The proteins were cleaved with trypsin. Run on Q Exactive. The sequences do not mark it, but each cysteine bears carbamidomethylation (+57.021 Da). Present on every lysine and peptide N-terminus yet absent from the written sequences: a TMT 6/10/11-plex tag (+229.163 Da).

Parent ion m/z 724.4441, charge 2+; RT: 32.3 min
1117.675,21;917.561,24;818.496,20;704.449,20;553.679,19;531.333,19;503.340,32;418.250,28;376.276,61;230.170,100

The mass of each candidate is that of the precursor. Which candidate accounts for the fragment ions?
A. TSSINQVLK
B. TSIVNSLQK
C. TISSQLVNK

Best fit: B

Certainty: 99%
Peak annotations: 230.170 is whole tag, 376.276 is y1, 503.340 is a3, 418.250 is b2, 917.561 is y6, 1117.675 is y8, 818.496 is y5, 704.449 is y4, 531.333 is b3